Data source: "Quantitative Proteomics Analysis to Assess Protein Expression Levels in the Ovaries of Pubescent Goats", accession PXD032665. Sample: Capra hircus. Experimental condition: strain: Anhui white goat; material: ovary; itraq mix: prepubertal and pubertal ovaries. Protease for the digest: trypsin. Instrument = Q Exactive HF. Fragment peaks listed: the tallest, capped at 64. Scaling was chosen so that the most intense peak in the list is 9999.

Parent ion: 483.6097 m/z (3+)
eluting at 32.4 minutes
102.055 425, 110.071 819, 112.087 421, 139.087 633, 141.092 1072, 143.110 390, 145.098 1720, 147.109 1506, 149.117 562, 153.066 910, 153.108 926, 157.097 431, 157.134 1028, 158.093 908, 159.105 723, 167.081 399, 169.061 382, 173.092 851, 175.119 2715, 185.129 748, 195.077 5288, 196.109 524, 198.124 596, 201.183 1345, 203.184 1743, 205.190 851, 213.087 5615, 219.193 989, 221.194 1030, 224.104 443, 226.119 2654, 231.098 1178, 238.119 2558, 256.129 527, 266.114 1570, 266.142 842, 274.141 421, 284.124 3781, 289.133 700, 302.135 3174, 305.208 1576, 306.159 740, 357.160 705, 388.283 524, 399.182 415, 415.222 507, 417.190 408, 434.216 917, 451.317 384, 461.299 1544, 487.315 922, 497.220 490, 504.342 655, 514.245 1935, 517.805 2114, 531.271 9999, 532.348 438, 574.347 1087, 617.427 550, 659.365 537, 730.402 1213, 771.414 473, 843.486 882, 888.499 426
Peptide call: [+42.0106]-STALAK[+304.2054]PQMR - confident, 99%
Mods: acetylation on the N-terminus and an iTRAQ 8-plex tag on K6 | Calculated monoisotopic mass: 1447.8124 Da | Mass error: -3.5 ppm | Matched intensity: 57% | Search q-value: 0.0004
Ion assignments:
102.055 425 a1, 110.071 819 ?, 112.087 421 Imm-R-NH3, 139.087 633 ?, 141.092 1072 ?, 143.110 390 ?, 145.098 1720 int TA-CO, 147.109 1506 ?, 149.117 562 ?, 153.066 910 ?, 153.108 926 ?, 157.097 431 ?, 157.134 1028 int AL-CO, 158.093 908 y1-NH3, 159.105 723 ?, 167.081 399 ?, 169.061 382 ?, 173.092 851 int TA, 175.119 2715 y1, 185.129 748 int AL, 195.077 5288 ?, 196.109 524 ?, 198.124 596 int PQ-CO, 201.183 1345 ?, 203.184 1743 ?, 205.190 851 ?, 213.087 5615 b2-H2O, 219.193 989 ?, 221.194 1030 ?, 224.104 443 ?, 226.119 2654 int PQ, 231.098 1178 b2, 238.119 2558 ?, 256.129 527 ?, 266.114 1570 ?, 266.142 842 y4 2+, 274.141 421 a3, 284.124 3781 b3-H2O, 289.133 700 y2-NH3, 302.135 3174 b3, 305.208 1576 ?, 306.159 740 y2, 357.160 705 int PQM, 388.283 524 ?, 399.182 415 ?, 415.222 507 b4, 417.190 408 y3-NH3, 434.216 917 y3, 451.317 384 ?, 461.299 1544 ?, 487.315 922 ?, 497.220 490 ?, 504.342 655 int AK[+304.2054], 514.245 1935 y4-NH3, 517.805 2114 y6 2+, 531.271 9999 y4, 532.348 438 ?, 574.347 1087 y7 2+, 617.427 550 int LAK[+304.2054], 659.365 537 ?, 730.402 1213 ?, 771.414 473 ?, 843.486 882 ?, 888.499 426 ?